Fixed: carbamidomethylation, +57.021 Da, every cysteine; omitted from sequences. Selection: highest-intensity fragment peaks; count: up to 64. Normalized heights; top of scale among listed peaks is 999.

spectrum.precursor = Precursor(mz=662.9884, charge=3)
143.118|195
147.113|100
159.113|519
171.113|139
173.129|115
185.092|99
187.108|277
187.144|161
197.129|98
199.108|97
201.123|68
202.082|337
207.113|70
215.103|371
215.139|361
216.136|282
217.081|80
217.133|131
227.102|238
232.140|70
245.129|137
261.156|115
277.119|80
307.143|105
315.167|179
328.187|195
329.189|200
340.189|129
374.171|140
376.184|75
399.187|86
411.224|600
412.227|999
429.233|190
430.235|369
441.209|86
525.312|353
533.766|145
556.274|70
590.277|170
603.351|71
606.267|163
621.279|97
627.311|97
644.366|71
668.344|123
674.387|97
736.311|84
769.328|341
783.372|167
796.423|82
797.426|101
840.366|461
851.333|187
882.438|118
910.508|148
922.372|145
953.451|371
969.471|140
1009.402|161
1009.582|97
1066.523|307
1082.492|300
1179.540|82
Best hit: SVTGGTAAFEPSVDYCVVK
Confidence: probable
Modifications: only the fixed ones
Chemical formula: C87H135N21O30S
Calculated mass: 1985.9404 Da
Error: +1.5 ppm
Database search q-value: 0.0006
From protein: Multifunctional protein CAD (CAD, P27708)
Residues: 721-739
Species: Homo sapiens
Measured neutral mass: 1985.943 Da
Peptide ends: one end was not made by the enzyme
Stretches of unproven order: S1-V2, T3-E10, Y15-C16
Fragment annotation:
147.113 → y1+
173.129 → y3++
668.344 → y5+
783.372 → y6+
882.438 → y7+
969.471 → y8+
1066.523 → y9+
533.766 → y9++
187.108 → b2+
556.274 → b7-H2O+
627.311 → b8-H2O+
159.113 → a2+

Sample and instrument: The sample was prepared from Homo sapiens. Recorded for this sample: strain: HEK293T; material: cell lysate; genotype: overexpression of Flag-tagged CAD; treatment: HSV-1 infection. Protein digestion was performed with trypsin. Data were collected with HCD fragmentation on Q Exactive.